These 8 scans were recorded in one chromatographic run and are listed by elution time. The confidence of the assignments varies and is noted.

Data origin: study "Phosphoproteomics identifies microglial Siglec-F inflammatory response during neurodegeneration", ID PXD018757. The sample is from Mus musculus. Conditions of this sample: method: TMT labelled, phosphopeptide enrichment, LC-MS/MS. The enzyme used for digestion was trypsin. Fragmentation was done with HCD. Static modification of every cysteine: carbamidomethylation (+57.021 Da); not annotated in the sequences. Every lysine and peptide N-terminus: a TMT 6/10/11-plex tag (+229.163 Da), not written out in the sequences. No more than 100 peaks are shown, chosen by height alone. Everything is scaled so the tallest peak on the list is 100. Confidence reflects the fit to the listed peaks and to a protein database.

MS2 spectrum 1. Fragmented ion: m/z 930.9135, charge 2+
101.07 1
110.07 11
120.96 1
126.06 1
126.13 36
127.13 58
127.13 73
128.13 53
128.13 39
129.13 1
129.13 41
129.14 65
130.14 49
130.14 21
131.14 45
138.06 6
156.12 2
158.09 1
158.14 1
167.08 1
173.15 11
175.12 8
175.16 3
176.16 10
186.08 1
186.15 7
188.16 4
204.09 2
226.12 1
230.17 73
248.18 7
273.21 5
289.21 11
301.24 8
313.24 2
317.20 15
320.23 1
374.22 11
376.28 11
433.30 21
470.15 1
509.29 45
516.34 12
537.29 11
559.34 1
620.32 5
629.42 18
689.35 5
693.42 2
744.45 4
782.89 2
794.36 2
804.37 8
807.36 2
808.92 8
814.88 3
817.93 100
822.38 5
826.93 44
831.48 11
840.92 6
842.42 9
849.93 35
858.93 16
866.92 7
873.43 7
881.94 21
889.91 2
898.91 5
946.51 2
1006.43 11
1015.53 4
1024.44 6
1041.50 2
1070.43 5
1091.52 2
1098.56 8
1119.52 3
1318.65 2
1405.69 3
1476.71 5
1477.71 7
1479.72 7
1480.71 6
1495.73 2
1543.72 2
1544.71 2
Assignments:
126.13: reporter ion
127.13: reporter ion
127.13: reporter ion
128.13: reporter ion
128.13: reporter ion
129.13: reporter ion
129.13: reporter ion
129.14: reporter ion
130.14: reporter ion
130.14: reporter ion
131.14: reporter ion
230.17: cleaved tag
289.21: a1
317.20: b1
374.22: b2
376.28: y1
433.30: y2
509.29: a3
516.34: y3-CH4SO
537.29: b3
620.32: b4-CH4SO
629.42: y4-CH4SO
693.42: y4
744.45: y5-CH4SO
831.48: y6-CH4SO
898.91: precursor-CH4SO++
946.51: y7-CH4SO
1070.43: b8-H3PO4
Peptide: SGYM(ox)S(ph)DSDLM(ox)GK [65%]; alternatively SGYM(ox)SDS(ph)DLM(ox)GK [35%]
Too few site-determining ions to place the modification firmly.
From protein: Neuron navigator 1 (Nav1, Q8CH77)
Protein positions: 390-401
Measured neutral mass: 1859.812 Da

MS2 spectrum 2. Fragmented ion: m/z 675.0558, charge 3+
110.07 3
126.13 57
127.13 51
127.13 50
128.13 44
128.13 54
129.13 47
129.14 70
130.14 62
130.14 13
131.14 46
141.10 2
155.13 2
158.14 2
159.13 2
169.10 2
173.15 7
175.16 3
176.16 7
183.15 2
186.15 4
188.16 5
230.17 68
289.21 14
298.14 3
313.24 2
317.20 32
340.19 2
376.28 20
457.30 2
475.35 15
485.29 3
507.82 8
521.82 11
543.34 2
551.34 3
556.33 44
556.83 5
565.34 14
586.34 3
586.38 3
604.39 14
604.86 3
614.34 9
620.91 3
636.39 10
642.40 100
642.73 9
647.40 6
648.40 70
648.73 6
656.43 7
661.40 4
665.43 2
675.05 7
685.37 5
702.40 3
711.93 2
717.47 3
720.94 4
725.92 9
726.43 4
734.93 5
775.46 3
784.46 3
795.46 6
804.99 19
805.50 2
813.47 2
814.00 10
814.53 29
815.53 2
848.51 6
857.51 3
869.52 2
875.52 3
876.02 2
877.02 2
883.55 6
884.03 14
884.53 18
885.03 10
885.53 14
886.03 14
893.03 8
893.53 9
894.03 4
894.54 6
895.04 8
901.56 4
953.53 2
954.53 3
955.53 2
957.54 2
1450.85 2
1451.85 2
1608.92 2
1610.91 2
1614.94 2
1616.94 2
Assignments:
126.13: reporter ion
127.13: reporter ion
127.13: reporter ion
128.13: reporter ion
128.13: reporter ion
129.13: reporter ion
129.14: reporter ion
130.14: reporter ion
130.14: reporter ion
131.14: reporter ion
141.10: int PA-CO
169.10: int PA
230.17: cleaved tag
289.21: a1
298.14: int PAE
317.20: b1
340.19: int PIE
376.28: y1
457.30: a3
475.35: y2
485.29: b3
521.82: b6++
556.33: b7-H3PO4++
556.83: b7-H3PO4++ isotope
586.34: a4
586.38: y3-H2O
604.39: y3
604.86: b8-H3PO4++
614.34: b4
620.91: y7-H3PO4++
642.40: precursor-H3PO4+++
642.73: precursor-H3PO4+++ isotope
656.43: y8-H3PO4++
661.40: b9-H3PO4++
675.05: precursor+++
685.37: b5
717.47: y4
720.94: y9-H3PO4++
725.92: b10-H3PO4++
726.43: int PAEAK
775.46: b11-H3PO4++
804.99: y11-H3PO4++
805.50: y11-H3PO4++ isotope
814.53: y5
815.53: y5 isotope
883.55: y6-H3PO4
Peptide: SPAEAKS(ph)PIEVK [99%]
Mods: phosphorylation on S7
From protein: Neurofilament heavy polypeptide (Nefh, P19246)
Protein positions: 757-768
Measured neutral mass: 2022.146 Da
Order not shown by the fragments: P2-A3

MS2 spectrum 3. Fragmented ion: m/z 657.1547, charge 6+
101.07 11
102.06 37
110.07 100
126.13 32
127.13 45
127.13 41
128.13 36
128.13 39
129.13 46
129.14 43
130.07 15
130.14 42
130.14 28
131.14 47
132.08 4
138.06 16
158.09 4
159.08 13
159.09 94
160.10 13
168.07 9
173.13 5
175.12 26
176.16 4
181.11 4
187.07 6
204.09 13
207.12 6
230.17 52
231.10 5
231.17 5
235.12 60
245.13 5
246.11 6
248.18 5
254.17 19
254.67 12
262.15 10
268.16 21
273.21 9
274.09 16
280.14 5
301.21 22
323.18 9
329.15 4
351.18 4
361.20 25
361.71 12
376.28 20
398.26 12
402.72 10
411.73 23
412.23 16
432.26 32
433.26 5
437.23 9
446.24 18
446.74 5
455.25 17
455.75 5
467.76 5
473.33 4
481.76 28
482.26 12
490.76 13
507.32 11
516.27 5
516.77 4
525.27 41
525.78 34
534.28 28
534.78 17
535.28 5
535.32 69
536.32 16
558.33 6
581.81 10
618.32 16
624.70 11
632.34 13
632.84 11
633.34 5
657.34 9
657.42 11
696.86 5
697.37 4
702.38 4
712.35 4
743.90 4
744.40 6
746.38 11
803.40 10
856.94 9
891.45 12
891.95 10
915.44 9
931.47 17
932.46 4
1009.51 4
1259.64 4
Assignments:
101.07: imm. Q
102.06: imm. E
110.07: imm. H
126.13: reporter ion
127.13: reporter ion
127.13: reporter ion
128.13: reporter ion
128.13: reporter ion
129.13: reporter ion
129.14: reporter ion
130.14: reporter ion
130.14: reporter ion
131.14: reporter ion
158.09: y1-NH3
159.08: int SA
159.09: imm. W
160.10: imm. W isotope
175.12: y1
187.07: int GE
207.12: int PH-CO
230.17: cleaved tag
231.10: int TE
231.17: cleaved tag isotope
235.12: int PH
245.13: y2-NH3
262.15: y2
268.16: b3++
273.21: a1
280.14: int AAH
301.21: b1
351.18: int AAAH
361.20: b4++
361.71: b4++ isotope
398.26: b2
402.72: b5-H2O++
411.73: b5++
412.23: b5++ isotope
432.26: y4
433.26: y4 isotope
446.24: b6-H2O++
446.74: b6-H2O++ isotope
455.25: b6++
455.75: b6++ isotope
481.76: b7-H2O++
482.26: b7-H2O++ isotope
490.76: b7++
507.32: a3
525.27: b8-H3PO4++
525.78: b8-H3PO4++ isotope
535.32: b3
536.32: b3 isotope
581.81: b9-H3PO4++
618.32: y6
632.34: b10-H3PO4++
632.84: b10-H3PO4++ isotope
696.86: b11-H3PO4++
697.37: b11-H3PO4++ isotope
702.38: y12++
746.38: y8
803.40: y9
931.47: y10
Peptide: APHWTSAS(ph)LTEAAAHPHSPEM(ox)KDQGGAGEGLSR [30%]; alternatively APHWT(ph)SASLTEAAAHPHSPEM(ox)KDQGGAGEGLSR [20%]; alternatively APHWTSASLT(ph)EAAAHPHSPEM(ox)KDQGGAGEGLSR [15%]; alternatively APHWTS(ph)ASLTEAAAHPHSPEM(ox)KDQGGAGEGLSR [15%]
Too few site-determining ions to place the modification firmly.
From protein: Microtubule-associated protein 2 (Map2, P20357)
Protein positions: 11-43
Measured neutral mass: 3936.885 Da

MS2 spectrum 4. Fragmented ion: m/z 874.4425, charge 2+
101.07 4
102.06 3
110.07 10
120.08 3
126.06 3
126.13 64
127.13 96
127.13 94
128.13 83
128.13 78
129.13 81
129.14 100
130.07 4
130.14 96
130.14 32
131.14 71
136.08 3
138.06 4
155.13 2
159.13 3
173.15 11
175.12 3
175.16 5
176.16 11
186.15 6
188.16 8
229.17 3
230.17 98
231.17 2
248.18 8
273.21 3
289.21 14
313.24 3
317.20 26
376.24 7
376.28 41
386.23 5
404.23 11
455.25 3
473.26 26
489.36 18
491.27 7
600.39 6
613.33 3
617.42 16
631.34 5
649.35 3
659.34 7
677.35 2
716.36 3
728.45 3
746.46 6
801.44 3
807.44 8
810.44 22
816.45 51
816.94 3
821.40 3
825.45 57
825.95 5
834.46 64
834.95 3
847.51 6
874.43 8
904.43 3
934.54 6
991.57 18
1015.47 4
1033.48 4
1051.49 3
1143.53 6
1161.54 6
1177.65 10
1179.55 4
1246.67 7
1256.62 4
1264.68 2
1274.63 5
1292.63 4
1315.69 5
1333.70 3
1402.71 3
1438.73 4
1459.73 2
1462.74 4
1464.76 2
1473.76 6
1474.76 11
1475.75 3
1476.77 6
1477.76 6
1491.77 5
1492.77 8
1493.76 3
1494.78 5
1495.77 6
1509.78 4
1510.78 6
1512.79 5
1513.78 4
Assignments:
101.07: imm. Q
102.06: imm. E
126.13: reporter ion
127.13: reporter ion
127.13: reporter ion
128.13: reporter ion
128.13: reporter ion
129.13: reporter ion
129.14: reporter ion
130.14: reporter ion
130.14: reporter ion
131.14: reporter ion
230.17: cleaved tag
231.17: cleaved tag isotope
289.21: a1
317.20: b1
376.24: a2
376.28: y1
386.23: b2-H2O
404.23: b2
473.26: b3-H3PO4
489.36: y2
600.39: y3-NH3
617.42: y3
659.34: b4-H3PO4
716.36: b5-H3PO4
728.45: y4-H2O
746.46: y4
825.45: precursor-H3PO4++
825.95: precursor-H3PO4++ isotope
847.51: y5
904.43: b7-H3PO4
934.54: y6
991.57: y7
1033.48: b8-H3PO4
1161.54: b9-H3PO4
1177.65: y8
1246.67: y9-H3PO4
1274.63: b10-H3PO4
1333.70: y10-H3PO4
Peptide: SSS(ph)WGSTEQLK [80%]; alternatively SSSWGS(ph)TEQLK [10%]
Too few site-determining ions to place the modification firmly.
From protein: Protein FAM117B (Fam117b, Q3U3E2)
Protein positions: 266-276
Measured neutral mass: 1746.870 Da

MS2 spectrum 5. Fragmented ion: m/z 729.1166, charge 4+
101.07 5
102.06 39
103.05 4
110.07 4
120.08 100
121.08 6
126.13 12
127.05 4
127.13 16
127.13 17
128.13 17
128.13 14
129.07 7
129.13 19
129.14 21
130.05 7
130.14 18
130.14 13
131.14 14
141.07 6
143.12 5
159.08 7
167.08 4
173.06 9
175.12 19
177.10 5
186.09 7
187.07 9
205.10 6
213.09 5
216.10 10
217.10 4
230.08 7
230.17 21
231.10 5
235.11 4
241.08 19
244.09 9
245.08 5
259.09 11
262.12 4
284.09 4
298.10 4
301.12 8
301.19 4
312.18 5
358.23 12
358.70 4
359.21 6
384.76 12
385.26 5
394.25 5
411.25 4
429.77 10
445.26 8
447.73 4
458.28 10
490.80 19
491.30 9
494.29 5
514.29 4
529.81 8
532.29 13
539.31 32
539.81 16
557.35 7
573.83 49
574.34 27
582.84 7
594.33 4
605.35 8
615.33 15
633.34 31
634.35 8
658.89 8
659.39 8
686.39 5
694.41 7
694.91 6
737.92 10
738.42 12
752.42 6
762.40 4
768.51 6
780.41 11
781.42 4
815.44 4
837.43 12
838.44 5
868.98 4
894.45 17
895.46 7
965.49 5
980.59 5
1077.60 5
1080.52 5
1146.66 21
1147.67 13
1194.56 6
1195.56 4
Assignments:
101.07: imm. Q
110.07: imm. H
120.08: imm. F
121.08: imm. F isotope
126.13: reporter ion
127.13: reporter ion
127.13: reporter ion
128.13: reporter ion
128.13: reporter ion
129.07: int GA
129.13: reporter ion
129.14: reporter ion
130.14: reporter ion
130.14: reporter ion
131.14: reporter ion
141.07: int SA-H2O
159.08: int SA
173.06: int DG
175.12: y1
177.10: int FG-CO
186.09: int GGA
187.07: int AD
205.10: int FG
213.09: int PD
216.10: int SAG
217.10: int FS-H2O
230.08: int DGG
230.17: cleaved tag
235.11: int FS
244.09: int GAD
262.12: int FGG
301.12: int GGAD
312.18: y2
358.23: b1
384.76: y4++
385.26: y4++ isotope
411.25: y3
445.26: b2
490.80: y6++
491.30: y6++ isotope
514.29: b3-H2O
532.29: b3
573.83: y8-H3PO4++
574.34: y8-H3PO4++ isotope
605.35: a4
615.33: b4-H2O
633.34: b4
634.35: b4 isotope
658.89: y10-H3PO4++
659.39: y10-H3PO4++ isotope
694.41: y11-H3PO4++
694.91: y11-H3PO4++ isotope
737.92: y12-H3PO4++
738.42: y12-H3PO4++ isotope
752.42: a5
762.40: b5-H2O
768.51: y4
780.41: b5
781.42: b5 isotope
837.43: b6
838.44: b6 isotope
894.45: b7
895.46: b7 isotope
965.49: b8
980.59: y6
1080.52: b9
1146.66: y8-H3PO4
1147.67: y8-H3PO4 isotope
1194.56: b11
1195.56: b11 isotope
Peptide: QSSTFGGADGGFSAGIPS(ph)PDKVHR [99%]
Mods: phosphorylation on S18
From protein: UV radiation resistance-associated protein (Uvrag, Q8K245)
Protein positions: 480-503
Measured neutral mass: 2912.437 Da
Order not shown by the fragments: F12-S18, P19-D20

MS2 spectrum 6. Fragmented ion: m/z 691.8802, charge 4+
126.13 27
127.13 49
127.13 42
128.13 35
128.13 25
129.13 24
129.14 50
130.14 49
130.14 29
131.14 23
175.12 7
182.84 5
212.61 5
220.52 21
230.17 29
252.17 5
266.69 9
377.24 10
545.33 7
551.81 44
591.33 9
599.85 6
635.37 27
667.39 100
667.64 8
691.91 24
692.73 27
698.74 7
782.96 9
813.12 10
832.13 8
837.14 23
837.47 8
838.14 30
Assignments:
126.13: reporter ion
127.13: reporter ion
127.13: reporter ion
128.13: reporter ion
128.13: reporter ion
129.13: reporter ion
129.14: reporter ion
130.14: reporter ion
130.14: reporter ion
131.14: reporter ion
175.12: y1
230.17: cleaved tag
266.69: y2++
377.24: b1
551.81: y7++
591.33: b3
599.85: b6++
635.37: b7++
667.39: precursor-H3PO4++++
667.64: precursor-H3PO4++++ isotope
782.96: b10-H3PO4++
Peptide: FVDKYSALLS(ph)PSEQEKR [90%]
Mods: phosphorylation on S10
From protein: Arf-GAP with coiled-coil, ANK repeat and PH domain-containing protein 2 (Acap2, Q6ZQK5)
Protein positions: 512-528
Measured neutral mass: 2763.492 Da
Order not shown by the fragments: V2-D3, K4-S6, L8-S10, P11-E15

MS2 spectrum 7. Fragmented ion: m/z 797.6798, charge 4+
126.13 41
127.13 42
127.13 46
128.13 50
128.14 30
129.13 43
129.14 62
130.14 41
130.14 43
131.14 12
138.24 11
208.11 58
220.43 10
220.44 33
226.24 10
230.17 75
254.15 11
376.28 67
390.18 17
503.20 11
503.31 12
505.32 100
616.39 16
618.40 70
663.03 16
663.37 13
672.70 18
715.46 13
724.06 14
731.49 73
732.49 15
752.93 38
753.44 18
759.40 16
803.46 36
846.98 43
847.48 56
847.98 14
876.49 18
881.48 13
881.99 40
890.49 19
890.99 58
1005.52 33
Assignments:
126.13: reporter ion
127.13: reporter ion
127.13: reporter ion
128.13: reporter ion
128.14: reporter ion
129.13: reporter ion
129.14: reporter ion
130.14: reporter ion
130.14: reporter ion
131.14: reporter ion
230.17: cleaved tag
254.15: int PGV
376.28: y1
503.31: b3
505.32: y2
616.39: b4
618.40: y3
715.46: b5
731.49: y4
732.49: y4 isotope
752.93: b10++
753.44: b10++ isotope
803.46: b11++
846.98: b12++
847.48: b12++ isotope
847.98: b12++ 2nd isotope
881.48: b13-H2O++
881.99: b13-NH3++
890.49: b13++
Peptide: ATTLVTSKEDTSSCS(ph)PPGVLLEK [90%]; alternatively ATTLVTSKEDTSS(ph)CSPPGVLLEK [5%]
Too few site-determining ions to place the modification firmly.
Mods: phosphorylation on S15
From protein: Rho GTPase-activating protein 39 (Arhgap39, P59281)
Protein positions: 155-177
Measured neutral mass: 3186.690 Da
Order not shown by the fragments: A1-T3, T6-D10, C14-V19

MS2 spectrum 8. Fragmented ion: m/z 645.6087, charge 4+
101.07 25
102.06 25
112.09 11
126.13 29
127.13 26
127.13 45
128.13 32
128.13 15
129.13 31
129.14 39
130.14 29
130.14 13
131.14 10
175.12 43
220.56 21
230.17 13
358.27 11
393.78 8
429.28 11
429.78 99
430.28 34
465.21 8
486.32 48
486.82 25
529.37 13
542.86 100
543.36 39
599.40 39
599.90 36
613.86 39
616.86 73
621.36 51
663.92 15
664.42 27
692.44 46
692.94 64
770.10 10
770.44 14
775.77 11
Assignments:
101.07: imm. Q
102.06: imm. E
112.09: imm. R-NH3
126.13: reporter ion
127.13: reporter ion
127.13: reporter ion
128.13: reporter ion
128.13: reporter ion
129.13: reporter ion
129.14: reporter ion
130.14: reporter ion
130.14: reporter ion
131.14: reporter ion
175.12: y1
230.17: cleaved tag
429.78: b4++
430.28: b4++ isotope
486.32: b5++
486.82: b5++ isotope
542.86: b6++
543.36: b6++ isotope
599.40: b7++
599.90: b7++ isotope
663.92: b8++
692.44: b9++
692.94: b9++ isotope
Peptide: KGVDLLLEGVQGESS(ph)PTRR [35%]; alternatively KGVDLLLEGVQGES(ph)SPTRR [35%]; alternatively KGVDLLLEGVQGESSPT(ph)RR [20%]
Too few site-determining ions to place the modification firmly.
From protein: Ribosomal protein S6 kinase delta-1 (Rps6kc1, Q8BLK9)
Protein positions: 267-285
Measured neutral mass: 2578.406 Da